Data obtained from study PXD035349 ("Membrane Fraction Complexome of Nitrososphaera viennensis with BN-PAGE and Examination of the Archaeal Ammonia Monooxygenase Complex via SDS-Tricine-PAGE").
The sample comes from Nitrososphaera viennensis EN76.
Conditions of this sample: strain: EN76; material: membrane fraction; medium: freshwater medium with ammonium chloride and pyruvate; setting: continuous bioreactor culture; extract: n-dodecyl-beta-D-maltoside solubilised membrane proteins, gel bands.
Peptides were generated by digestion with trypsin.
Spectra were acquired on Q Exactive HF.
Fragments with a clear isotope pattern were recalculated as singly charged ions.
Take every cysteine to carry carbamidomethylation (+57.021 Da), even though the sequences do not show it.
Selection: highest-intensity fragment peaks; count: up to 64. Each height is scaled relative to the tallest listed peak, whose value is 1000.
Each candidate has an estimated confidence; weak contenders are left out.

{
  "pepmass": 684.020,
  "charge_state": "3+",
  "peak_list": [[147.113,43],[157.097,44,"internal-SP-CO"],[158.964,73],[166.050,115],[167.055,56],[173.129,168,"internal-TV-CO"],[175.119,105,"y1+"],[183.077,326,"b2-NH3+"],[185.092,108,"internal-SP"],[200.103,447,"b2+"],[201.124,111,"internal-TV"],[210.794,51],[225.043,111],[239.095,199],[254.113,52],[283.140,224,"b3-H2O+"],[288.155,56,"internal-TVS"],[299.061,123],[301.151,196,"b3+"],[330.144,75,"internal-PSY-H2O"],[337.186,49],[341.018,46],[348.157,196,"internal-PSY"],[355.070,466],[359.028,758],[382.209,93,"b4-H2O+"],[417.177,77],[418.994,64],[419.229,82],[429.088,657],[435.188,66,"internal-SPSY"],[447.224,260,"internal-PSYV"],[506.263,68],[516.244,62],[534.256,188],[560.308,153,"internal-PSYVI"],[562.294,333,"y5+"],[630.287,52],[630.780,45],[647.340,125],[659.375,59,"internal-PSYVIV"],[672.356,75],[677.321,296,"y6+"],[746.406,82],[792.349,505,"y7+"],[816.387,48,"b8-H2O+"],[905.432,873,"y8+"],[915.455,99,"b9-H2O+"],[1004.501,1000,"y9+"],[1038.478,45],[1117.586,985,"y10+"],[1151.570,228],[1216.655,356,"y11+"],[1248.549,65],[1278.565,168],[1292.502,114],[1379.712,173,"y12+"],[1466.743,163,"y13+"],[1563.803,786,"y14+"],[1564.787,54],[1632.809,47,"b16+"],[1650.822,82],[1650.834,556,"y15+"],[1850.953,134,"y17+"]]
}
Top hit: AQTVSPSYVIVIDDGSKDR (0.99)
Mods: none
Calculated monoisotopic mass: 2049.0378 Da
Intensity explained: 67%
Bonds covered: 15 of 18
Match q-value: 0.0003
From protein: Glycosyltransferase 2-like domain-containing protein (NVIE_008700, A0A060HPF0)
Protein's organism: Nitrososphaera viennensis
Measured neutral mass: 2049.038 Da
Order not fixed by the main ion series: A1-Q2, G15-S16, K17-D18